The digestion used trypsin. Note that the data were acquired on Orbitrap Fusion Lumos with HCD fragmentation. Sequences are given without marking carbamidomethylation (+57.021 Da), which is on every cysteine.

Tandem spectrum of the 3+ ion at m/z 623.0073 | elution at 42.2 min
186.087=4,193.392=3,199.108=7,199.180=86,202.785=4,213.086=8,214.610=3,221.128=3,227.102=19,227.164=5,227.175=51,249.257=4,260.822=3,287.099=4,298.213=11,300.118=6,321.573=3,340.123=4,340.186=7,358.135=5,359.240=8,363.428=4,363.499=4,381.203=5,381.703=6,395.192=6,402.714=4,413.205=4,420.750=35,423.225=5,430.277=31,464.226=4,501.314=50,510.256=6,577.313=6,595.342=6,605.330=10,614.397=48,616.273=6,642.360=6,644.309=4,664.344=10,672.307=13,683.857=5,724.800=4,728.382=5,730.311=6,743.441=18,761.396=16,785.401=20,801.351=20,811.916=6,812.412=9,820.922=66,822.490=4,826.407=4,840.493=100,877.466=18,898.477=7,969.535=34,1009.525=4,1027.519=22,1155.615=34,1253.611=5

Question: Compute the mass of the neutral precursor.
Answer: It comes to 1866.000 Da, via (m/z − 1.00728) × 3.

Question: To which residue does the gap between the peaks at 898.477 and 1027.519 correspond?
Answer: The match is glutamate (E): gap 129.042, residue mass 129.043.

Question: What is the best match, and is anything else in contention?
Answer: LLANGDKWEPELAAAIR
Probability: 99%
Other candidates: none

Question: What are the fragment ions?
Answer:
y3 +AIR 359.240
y4 +A 430.277
y5 +A 501.314
y6 +L 614.397
y7 +E 743.441
y8 +P 840.493
y8(2+) 420.750
y9 +E 969.535
y10 +W 1155.615
y11(2+) +K 642.360
y13(2+) +GD 728.382
y14(2+) +N 785.401
y15(2+) +A 820.922
y16(2+) +L 877.466
b2 +LL 227.175
b3 +A 298.213
b8 898.477
b9 +E 1027.519
b11 +PE 1253.611
b12(2+) +L 683.857
y8-H2O 822.490
y15-H2O(2+) 811.916
y15-NH3(2+) 812.412
a2 199.180
internal AN 186.087
internal EP-CO 199.108
internal EP 227.102
internal NGD 287.099
internal PEL 340.186
internal ANGD 358.135

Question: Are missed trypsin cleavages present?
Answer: 1, namely after K7.

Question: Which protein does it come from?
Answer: Oxidoreductase-like protein (CTHT_0050220, G0SBG8, Chaetomium thermophilum), residues 861 to 877.

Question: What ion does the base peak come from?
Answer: What appears at m/z 840.493 is y8, namely the last 8 residues (PELAAAIR), charge 1+.